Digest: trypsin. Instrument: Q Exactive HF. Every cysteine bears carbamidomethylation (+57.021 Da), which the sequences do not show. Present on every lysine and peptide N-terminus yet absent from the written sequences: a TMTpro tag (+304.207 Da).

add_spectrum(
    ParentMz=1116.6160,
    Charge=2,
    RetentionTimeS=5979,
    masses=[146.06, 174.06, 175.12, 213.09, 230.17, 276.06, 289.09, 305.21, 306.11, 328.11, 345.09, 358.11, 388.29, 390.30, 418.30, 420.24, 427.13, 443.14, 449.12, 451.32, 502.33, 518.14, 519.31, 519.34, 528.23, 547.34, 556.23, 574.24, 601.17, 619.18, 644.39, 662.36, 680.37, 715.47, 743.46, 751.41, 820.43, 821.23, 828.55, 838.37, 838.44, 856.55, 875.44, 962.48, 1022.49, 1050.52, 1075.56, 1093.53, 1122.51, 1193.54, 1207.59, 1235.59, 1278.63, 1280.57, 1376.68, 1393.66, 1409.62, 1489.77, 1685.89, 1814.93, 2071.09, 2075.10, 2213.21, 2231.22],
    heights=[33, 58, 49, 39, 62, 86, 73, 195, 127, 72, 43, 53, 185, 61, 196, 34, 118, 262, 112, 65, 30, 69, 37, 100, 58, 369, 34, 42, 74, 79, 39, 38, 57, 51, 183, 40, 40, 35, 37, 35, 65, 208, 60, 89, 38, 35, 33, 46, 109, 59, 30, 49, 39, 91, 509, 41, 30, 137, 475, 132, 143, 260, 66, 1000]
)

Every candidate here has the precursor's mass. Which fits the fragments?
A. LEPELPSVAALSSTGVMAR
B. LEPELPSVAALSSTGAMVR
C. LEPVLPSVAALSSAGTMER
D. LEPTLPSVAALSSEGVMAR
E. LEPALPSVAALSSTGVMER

C, LEPVLPSVAALSSAGTMER.

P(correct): 99%
Ion assignments:
175.12: y1
305.21: cleaved tag
390.30: a1
418.30: b1
519.34: a2
547.34: b2
644.39: b3
715.47: a4
743.46: b4
828.55: a5
838.37: y8
856.55: b5
1022.49: y10
1093.53: y11
1376.68: y14
1489.77: y15
1685.89: y17
1814.93: y18